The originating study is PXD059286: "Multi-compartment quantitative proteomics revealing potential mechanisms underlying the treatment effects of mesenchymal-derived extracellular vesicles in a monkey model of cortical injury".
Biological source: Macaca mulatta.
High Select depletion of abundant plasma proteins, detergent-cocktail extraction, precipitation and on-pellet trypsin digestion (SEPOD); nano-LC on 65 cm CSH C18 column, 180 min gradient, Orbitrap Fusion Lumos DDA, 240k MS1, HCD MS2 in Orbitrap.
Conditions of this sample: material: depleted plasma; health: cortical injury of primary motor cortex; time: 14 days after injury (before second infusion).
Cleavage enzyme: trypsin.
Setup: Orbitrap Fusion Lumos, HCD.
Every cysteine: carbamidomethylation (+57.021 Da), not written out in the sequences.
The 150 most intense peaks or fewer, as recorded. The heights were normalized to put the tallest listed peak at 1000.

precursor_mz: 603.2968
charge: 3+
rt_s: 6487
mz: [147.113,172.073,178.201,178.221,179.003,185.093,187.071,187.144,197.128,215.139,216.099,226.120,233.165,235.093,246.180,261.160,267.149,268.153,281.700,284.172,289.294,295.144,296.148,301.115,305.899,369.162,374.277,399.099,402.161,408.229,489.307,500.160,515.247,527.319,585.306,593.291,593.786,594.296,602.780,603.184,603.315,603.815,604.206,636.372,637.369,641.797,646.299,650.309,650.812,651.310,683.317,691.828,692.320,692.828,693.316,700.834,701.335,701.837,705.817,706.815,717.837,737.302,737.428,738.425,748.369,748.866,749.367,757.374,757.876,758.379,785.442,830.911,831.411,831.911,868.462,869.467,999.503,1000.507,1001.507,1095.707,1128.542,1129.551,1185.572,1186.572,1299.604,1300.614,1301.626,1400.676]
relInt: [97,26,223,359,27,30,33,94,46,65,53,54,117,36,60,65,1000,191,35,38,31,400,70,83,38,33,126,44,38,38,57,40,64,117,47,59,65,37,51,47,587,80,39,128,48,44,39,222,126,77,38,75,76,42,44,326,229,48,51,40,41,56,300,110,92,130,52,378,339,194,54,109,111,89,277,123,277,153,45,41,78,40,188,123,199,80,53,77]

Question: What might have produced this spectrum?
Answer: FFLTNGEMMTFDKVK
P(correct): 0.99
Other candidates: none found

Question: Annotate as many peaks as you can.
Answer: 147.113 y1; 172.073 int(NG); 187.071 int(GE); 187.144 int(LT-CO); 197.128 int(LT-H2O); 215.139 int(LT); 216.099 int(TN); 233.165 int(FL-CO); 246.180 y2; 261.160 int(FL); 267.149 a2; 268.153 a2 iso1; 295.144 b2; 296.148 b2 iso1; 301.115 int(NGE); 374.277 y3; 402.161 int(TNGE); 408.229 b3; 489.307 y4; 593.291 y10++; 636.372 y5; 641.797 y11-NH3++; 650.309 y11++; 650.812 y11++ iso1; 651.310 y11++ iso2; 691.828 y12-H2O++; 692.320 y12-NH3++; 692.828 y12-NH3++ iso1; 700.834 y12++; 701.335 y12++ iso1; 701.837 y12++ iso2; 737.428 y6; 738.425 y6 iso1; 748.369 y13-H2O++; 748.866 y13-NH3++; 749.367 y13-NH3++ iso1; 757.374 y13++; 757.876 y13++ iso1; 758.379 y13++ iso2; 830.911 y14++; 831.411 y14++ iso1; 831.911 y14++ iso2; 868.462 y7; 869.467 y7 iso1; 999.503 y8; 1000.507 y8 iso1; 1001.507 y8 iso2; 1128.542 y9; 1129.551 y9 iso1; 1185.572 y10; 1186.572 y10 iso1; 1299.604 y11; 1300.614 y11 iso1; 1301.626 y11 iso2; 1400.676 y12

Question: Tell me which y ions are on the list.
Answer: y1, y2, y3, y4, y5, y6, y7, y8, y9, y10, y11, y12, y13 and y14.